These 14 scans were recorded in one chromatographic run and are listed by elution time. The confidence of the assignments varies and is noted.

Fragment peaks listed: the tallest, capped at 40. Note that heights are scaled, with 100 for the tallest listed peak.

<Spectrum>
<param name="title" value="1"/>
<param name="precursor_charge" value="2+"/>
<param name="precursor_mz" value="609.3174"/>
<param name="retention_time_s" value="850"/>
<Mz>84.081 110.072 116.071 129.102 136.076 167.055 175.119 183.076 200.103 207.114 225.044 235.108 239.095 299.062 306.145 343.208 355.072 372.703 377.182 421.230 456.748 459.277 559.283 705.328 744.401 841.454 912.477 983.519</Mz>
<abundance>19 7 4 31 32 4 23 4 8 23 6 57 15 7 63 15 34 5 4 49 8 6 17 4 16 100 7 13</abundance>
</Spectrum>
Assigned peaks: y1 = 175.12; y3 = 343.21; y5 = 559.28; y7 = 744.40; y7(2+) = 372.70; y8 = 841.45; y8(2+) = 421.23; y9(2+) = 456.75; y10 = 983.52; b2 = 235.11; b3 = 306.15; b4 = 377.18; a2 = 207.11; K-NH3 immonium = 84.08; Y immonium = 136.08
Top candidate: YAAAPGKSEPAR
Conf.: 0.99
Other candidates: n/a
Elemental formula: C53H84N16O17
Calculated mass: 1216.6200 Da
Explained intensity: 77%
Organism: Dreissena polymorpha

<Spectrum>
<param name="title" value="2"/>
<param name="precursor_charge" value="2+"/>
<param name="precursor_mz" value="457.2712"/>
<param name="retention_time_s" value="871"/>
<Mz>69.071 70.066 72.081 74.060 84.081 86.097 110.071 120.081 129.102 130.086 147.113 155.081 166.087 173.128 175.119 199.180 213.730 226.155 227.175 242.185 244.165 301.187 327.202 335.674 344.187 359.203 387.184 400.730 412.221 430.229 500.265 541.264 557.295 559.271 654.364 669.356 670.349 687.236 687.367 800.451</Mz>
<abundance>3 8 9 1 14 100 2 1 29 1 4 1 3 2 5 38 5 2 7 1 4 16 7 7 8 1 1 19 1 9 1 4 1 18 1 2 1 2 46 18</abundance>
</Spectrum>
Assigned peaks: y1 = 147.11; y2 = 244.17; y3 = 301.19; y4 = 430.23; y5 = 559.27; y6 = 687.37; y6(2+) = 344.19; y7 = 800.45; y7(2+) = 400.73; b2 = 227.18; y1-H2O = 129.10; y1-NH3 = 130.09; y2-H2O = 226.16; y4-H2O = 412.22; y5-H2O = 541.26; y6-H2O = 669.36; y6-NH3(2+) = 335.67; a2 = 199.18; internal-GP = 155.08; internal-LK = 242.19; internal-KEE = 387.18; P immonium = 70.07; K-NH3 immonium = 84.08; L/I immonium = 86.10
Top candidate: ILKEEGPK
Conf.: 0.99
Other candidates: n/a
Elemental formula: C41H72N10O13
Calculated mass: 912.5280 Da
Explained intensity: 89%
Organism: Dreissena polymorpha

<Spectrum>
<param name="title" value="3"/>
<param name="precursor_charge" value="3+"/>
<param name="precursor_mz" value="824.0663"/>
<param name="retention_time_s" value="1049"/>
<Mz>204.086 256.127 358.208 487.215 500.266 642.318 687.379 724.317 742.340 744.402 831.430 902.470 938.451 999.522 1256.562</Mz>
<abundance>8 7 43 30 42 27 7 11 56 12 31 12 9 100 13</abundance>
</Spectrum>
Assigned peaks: y4 = 358.21; y8 = 687.38; y9 = 744.40; y10 = 831.43; y11 = 902.47; y12 = 999.52; y12(2+) = 500.27; b4 = 487.22; b7 = 742.34; b9 = 938.45; b7-H2O = 724.32; internal-PGT = 256.13
Top candidate: KQDDPGTPVGGGSSSTPASGGGSKPGGK
Conf.: 0.90
Other candidates: n/a
Elemental formula: C100H164N32O41
Calculated mass: 2469.1732 Da
Explained intensity: 88%
Organism: Dreissena polymorpha

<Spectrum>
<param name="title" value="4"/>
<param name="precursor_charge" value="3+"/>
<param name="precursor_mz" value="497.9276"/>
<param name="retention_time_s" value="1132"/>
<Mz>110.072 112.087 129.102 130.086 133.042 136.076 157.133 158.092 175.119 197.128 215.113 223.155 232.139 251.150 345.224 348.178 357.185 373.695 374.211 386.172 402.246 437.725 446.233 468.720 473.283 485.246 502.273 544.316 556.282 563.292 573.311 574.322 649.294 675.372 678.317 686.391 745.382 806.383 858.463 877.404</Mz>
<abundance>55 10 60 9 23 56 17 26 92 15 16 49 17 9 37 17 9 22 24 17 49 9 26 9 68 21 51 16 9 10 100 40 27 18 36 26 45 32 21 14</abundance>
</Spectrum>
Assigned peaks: y1 = 175.12; y3 = 374.21; y4 = 502.27; y5 = 573.31; y6 = 686.39; b4 = 563.29; b5 = 678.32; b6 = 806.38; y1-NH3 = 158.09; y3-NH3 = 357.19; y4-NH3 = 485.25; y5-NH3 = 556.28; R-NH3 immonium = 112.09; Y immonium = 136.08
Top candidate: KRYDDQLAQQAR
Conf.: 0.99
Other candidates: n/a
Elemental formula: C62H102N22O21
Calculated mass: 1490.7590 Da
Explained intensity: 42%
Organism: Dreissena polymorpha

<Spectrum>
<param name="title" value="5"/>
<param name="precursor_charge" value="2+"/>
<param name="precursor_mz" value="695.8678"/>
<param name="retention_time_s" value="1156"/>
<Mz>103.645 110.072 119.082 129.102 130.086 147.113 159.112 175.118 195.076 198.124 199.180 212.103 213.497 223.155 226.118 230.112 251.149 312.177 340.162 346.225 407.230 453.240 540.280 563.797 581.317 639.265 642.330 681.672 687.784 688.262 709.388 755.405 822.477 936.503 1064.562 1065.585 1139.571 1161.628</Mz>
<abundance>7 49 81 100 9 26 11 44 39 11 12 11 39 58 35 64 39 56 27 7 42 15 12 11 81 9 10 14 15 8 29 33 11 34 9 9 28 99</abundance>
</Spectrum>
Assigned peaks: y1 = 147.11; y3 = 407.23; y6 = 709.39; y7 = 822.48; y8 = 936.50; y9 = 1064.56; y10 = 1161.63; y10(2+) = 581.32; b2 = 230.11; y1-H2O = 129.10; y1-NH3 = 130.09; b2-H2O = 212.10; internal-PQN = 340.16; internal-PQNLS = 540.28
Top candidate: TQPQNLSSKPYK
Conf.: 0.99
Other candidates: n/a
Elemental formula: C61H99N17O20
Calculated mass: 1389.7252 Da
Explained intensity: 46%
Organism: Dreissena polymorpha

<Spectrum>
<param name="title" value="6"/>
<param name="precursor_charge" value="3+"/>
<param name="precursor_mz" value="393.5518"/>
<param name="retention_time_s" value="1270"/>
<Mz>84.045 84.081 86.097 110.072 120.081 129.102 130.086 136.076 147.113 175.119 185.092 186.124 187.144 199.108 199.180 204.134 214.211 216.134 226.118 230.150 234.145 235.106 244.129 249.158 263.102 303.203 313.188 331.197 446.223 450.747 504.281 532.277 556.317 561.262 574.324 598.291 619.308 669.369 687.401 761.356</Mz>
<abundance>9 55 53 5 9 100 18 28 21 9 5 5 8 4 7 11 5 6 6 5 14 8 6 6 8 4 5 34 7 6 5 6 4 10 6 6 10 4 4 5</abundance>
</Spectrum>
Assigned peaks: y1 = 147.11; y2 = 234.15; y3 = 331.20; y4 = 446.22; y5 = 574.32; y6 = 687.40; b2 = 230.15; y1-H2O = 129.10; y1-NH3 = 130.09; y2-H2O = 216.13; y3-H2O = 313.19; internal-KDFL = 504.28; K-NH3 immonium = 84.08; L/I immonium = 86.10; F immonium = 120.08
Top candidate: TKDFLKDPSK
Conf.: 0.99
Other candidates: n/a
Elemental formula: C53H87N13O17
Calculated mass: 1177.6343 Da
Explained intensity: 65%
Organism: Dreissena polymorpha

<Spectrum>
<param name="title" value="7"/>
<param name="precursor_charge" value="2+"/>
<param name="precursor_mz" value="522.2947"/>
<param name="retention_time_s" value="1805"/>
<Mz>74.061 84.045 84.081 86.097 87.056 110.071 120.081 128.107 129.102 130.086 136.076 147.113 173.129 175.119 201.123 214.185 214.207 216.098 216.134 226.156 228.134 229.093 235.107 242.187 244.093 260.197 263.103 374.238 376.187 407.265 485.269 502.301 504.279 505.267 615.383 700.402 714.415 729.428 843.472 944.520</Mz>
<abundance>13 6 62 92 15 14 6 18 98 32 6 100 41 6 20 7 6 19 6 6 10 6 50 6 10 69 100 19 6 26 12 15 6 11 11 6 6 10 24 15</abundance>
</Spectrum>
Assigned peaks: y1 = 147.11; y2 = 260.20; y3 = 374.24; y4 = 502.30; y5 = 615.38; y6 = 729.43; y7 = 843.47; y8 = 944.52; b2 = 201.12; y1-H2O = 129.10; y1-NH3 = 130.09; y2-H2O = 242.19; y4-NH3 = 485.27; a2 = 173.13; internal-TN = 216.10; internal-NL = 228.13; internal-NN = 229.09; T immonium = 74.06; Q-NH3 immonium = 84.05; K-NH3 immonium = 84.08; L/I immonium = 86.10; N immonium = 87.06
Top candidate: VTNNLQNLK
Conf.: 0.99
Other candidates: n/a
Elemental formula: C44H78N14O15
Calculated mass: 1042.5771 Da
Explained intensity: 70%

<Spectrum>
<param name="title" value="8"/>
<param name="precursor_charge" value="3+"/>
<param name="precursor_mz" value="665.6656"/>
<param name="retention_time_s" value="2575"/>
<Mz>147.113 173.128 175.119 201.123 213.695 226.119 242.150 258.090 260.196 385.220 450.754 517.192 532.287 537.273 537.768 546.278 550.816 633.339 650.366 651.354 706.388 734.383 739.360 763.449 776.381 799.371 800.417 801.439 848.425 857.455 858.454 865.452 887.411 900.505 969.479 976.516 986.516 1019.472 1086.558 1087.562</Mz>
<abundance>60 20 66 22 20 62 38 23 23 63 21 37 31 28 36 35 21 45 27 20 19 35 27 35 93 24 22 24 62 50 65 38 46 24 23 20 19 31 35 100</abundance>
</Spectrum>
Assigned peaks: y1 = 147.11; y2 = 260.20; y6 = 776.38; y8 = 1019.47; b3 = 385.22; b4 = 532.29; b5 = 633.34; b6 = 734.38; b7 = 848.43; b8 = 976.52; b9(2+) = 546.28; y7-NH3 = 887.41; b9-H2O(2+) = 537.27; b9-NH3(2+) = 537.77; a6 = 706.39; internal-QP = 226.12; internal-QL = 242.15; internal-PC[+57.0215] = 258.09; internal-QPC[+57.0215]M = 517.19
Top candidate: RLDFTTNKDQPC[+57.0215]MQLK
Conf.: 0.99
Other candidates: n/a
Elemental formula: C84H139N25O27S2
Calculated mass: 1993.9714 Da
Explained intensity: 53%

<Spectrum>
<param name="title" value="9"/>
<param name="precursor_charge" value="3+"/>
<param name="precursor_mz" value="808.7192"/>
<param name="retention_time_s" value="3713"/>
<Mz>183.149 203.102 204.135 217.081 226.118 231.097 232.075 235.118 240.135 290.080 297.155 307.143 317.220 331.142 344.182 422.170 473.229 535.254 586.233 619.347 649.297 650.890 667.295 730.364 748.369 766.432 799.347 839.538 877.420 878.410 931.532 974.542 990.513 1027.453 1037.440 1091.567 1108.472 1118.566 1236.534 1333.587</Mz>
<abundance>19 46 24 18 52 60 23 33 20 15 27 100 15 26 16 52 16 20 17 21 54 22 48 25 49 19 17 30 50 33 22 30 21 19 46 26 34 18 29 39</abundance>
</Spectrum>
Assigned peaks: y2 = 307.14; y3 = 422.17; y4 = 535.25; y5 = 649.30; y6 = 748.37; y8 = 1037.44; y9 = 1108.47; y11 = 1236.53; y12 = 1333.59; y12(2+) = 667.30; b2 = 231.10; b3 = 344.18; b4 = 473.23; b6 = 730.36; b8 = 990.51; b9 = 1091.57; a2 = 203.10; internal-PGA = 226.12; internal-AC[+57.0215] = 232.08; internal-C[+57.0215]E = 290.08; internal-PGAA = 297.16; internal-PGAAC[+57.0215]E = 586.23
Top candidate: TEIEKEFLTPGAAC[+57.0215]EVNIDC[+57.0215]K
Conf.: 0.99
Other candidates: n/a
Elemental formula: C103H166N26O37S2
Calculated mass: 2423.1349 Da
Explained intensity: 65%
Organism: Dreissena polymorpha

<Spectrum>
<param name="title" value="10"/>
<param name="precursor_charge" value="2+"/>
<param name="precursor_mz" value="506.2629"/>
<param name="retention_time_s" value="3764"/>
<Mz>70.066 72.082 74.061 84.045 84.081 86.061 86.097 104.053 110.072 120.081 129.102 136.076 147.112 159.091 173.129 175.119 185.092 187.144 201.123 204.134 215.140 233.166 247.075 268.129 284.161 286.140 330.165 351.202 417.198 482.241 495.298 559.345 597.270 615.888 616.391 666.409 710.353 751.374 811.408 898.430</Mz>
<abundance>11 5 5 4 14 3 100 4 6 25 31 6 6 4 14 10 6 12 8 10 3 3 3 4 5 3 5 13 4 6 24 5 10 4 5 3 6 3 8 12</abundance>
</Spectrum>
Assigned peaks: y1 = 147.11; y2 = 204.13; y3 = 351.20; y4 = 482.24; y5 = 597.27; y6 = 710.35; y7 = 811.41; y8 = 898.43; b2 = 201.12; y1-H2O = 129.10; b3-H2O = 284.16; a2 = 173.13; internal-TL-CO = 187.14; internal-TL = 215.14; internal-DM = 247.08; internal-TLD = 330.17; internal-STLD = 417.20; T immonium = 74.06; K-NH3 immonium = 84.08; L/I immonium = 86.10; M immonium = 104.05; F immonium = 120.08
Top candidate: ISTLDMFGK
Conf.: 0.99
Other candidates: n/a
Elemental formula: C45H74N10O14S
Calculated mass: 1010.5107 Da
Explained intensity: 74%

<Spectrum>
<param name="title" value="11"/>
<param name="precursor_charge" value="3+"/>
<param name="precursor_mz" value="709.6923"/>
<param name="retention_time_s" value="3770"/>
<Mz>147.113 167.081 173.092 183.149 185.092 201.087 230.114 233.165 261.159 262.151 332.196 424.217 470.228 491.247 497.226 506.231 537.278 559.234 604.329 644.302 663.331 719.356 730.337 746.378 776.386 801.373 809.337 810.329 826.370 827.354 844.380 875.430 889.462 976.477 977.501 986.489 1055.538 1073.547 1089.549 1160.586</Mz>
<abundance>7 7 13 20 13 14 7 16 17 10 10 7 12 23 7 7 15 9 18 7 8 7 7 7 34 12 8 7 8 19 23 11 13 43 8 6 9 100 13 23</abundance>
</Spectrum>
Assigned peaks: y1 = 147.11; y6 = 663.33; b9(2+) = 506.23; b14(2+) = 776.39; y3-NH3(2+) = 173.09; b9-H2O(2+) = 497.23
Top candidate: EGIDKAMHEIQVISDVQSK
Conf.: 0.60
Other candidates: n/a

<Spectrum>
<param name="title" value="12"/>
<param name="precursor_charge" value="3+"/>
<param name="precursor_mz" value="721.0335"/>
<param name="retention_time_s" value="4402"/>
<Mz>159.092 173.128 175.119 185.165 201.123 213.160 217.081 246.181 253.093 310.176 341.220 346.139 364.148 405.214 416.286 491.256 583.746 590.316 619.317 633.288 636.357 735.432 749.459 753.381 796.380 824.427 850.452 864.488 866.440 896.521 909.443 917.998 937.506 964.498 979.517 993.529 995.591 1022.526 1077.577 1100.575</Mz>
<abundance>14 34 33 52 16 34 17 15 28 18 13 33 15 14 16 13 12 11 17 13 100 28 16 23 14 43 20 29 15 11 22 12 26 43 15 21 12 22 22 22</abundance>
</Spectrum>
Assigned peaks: y2 = 310.18; y7 = 896.52; y8 = 995.59; b2 = 253.09; b10(2+) = 633.29; b13(2+) = 796.38; W immonium = 159.09
Top candidate: HDWYQTPTHVIVNIFYK
Conf.: 0.90
Other candidates: n/a
Elemental formula: C104H145N25O26
Calculated mass: 2160.0793 Da
Explained intensity: 12%
Organism: Dreissena polymorpha

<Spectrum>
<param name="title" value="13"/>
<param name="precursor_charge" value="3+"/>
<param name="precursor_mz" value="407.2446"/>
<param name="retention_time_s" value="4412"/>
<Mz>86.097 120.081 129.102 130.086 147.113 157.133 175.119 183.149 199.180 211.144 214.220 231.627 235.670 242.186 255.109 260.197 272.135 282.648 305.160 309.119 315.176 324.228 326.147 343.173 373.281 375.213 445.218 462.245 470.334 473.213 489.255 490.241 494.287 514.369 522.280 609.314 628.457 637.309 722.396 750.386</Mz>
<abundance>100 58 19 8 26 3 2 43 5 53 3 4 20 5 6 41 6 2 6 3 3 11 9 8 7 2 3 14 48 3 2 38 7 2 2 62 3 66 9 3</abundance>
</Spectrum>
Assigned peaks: y1 = 147.11; y2 = 260.20; y3 = 373.28; y4 = 470.33; y4(2+) = 235.67; b2 = 272.14; b3 = 343.17; b4 = 490.24; b5 = 637.31; b6 = 750.39; y1-H2O = 129.10; y1-NH3 = 130.09; y2-H2O = 242.19; b2-NH3 = 255.11; b3-NH3 = 326.15; b4-NH3 = 473.21; a3 = 315.18; a4 = 462.25; a5 = 609.31; a6 = 722.40; internal-IP-CO = 183.15; internal-IP = 211.14; internal-IPI = 324.23; internal-RAF = 375.21; internal-RAFF = 522.28; L/I immonium = 86.10; F immonium = 120.08
Top candidate: DRAFFIPIIK
Conf.: 0.99
Other candidates: n/a
Elemental formula: C60H94N14O13
Calculated mass: 1218.7125 Da
Explained intensity: 94%
Organism: Dreissena polymorpha

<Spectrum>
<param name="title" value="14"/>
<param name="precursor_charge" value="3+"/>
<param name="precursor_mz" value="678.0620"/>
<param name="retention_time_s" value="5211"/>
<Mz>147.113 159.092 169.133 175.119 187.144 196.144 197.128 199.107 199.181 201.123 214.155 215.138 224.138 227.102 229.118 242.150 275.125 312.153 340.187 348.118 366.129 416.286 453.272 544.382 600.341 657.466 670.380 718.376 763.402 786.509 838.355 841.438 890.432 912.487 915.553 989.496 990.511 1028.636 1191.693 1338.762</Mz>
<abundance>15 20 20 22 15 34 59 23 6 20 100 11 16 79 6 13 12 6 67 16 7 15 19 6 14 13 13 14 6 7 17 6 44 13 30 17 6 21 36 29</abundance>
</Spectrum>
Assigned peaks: y1 = 147.11; y4 = 416.29; y5 = 544.38; y6 = 657.47; y7 = 786.51; y8 = 915.55; y9 = 1028.64; y10 = 1191.69; y11 = 1338.76; b2 = 242.15; b2-H2O = 224.14; a2 = 214.16; internal-IPE = 340.19; internal-IPEL = 453.27; internal-PELLF = 600.34; internal-PELLFY = 763.40
Top candidate: QIPELLFYIEELKGIVK
Conf.: 0.99
Other candidates: n/a
Elemental formula: C98H158N20O26
Calculated mass: 2031.1656 Da
Explained intensity: 46%
Organism: Dreissena polymorpha

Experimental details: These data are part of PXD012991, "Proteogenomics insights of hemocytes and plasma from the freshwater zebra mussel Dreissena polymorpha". Organism: Dreissena polymorpha. Proteogenomic study of zebra mussel hemolymph combining RNA-seq-derived protein databases with shotgun proteomics to discover immune proteins in hemocytes and plasma. Four hemolymph-derived protein samples were analysed. Digestion: trypsin. Tandem mass spectra were obtained on Q Exactive.